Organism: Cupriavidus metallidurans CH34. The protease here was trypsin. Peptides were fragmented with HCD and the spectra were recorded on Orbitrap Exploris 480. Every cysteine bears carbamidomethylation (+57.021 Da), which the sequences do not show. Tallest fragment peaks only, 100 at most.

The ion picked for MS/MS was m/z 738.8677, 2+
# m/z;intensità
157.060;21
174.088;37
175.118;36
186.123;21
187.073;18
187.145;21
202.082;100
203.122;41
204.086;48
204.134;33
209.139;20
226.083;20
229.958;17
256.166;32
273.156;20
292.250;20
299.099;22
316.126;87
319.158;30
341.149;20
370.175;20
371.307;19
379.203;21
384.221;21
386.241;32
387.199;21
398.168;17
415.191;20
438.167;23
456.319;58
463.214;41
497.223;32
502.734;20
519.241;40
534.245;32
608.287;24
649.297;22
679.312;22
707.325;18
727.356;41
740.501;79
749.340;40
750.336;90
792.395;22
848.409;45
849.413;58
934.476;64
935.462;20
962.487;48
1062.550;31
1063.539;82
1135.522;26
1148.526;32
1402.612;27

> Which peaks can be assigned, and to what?
204.134 = y_2 +GK; 319.158 = y_3 +N[Deamidated]; 463.214 = y_5 +GS; 534.245 = y_6 +A; 749.340 = y_8 +TN; 848.409 = y_9 +V; 1062.550 = y_11 +TL; 202.082 = b_2 +NS; 316.126 = b_4 +GG; 415.191 = b_5 +V; 186.123 = y_2-H2O; 299.099 = b_4-NH3; 398.168 = b_5-NH3; 174.088 = a_2; 387.199 = a_5

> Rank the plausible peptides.
NSGGVTLVTNAGSN[Deamidated]GK (0.98)

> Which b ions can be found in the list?
b2, b4 and b5.

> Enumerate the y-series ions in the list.
y2, y3, y5, y6, y8, y9 and y11.

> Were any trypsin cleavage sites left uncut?
No missed cleavages.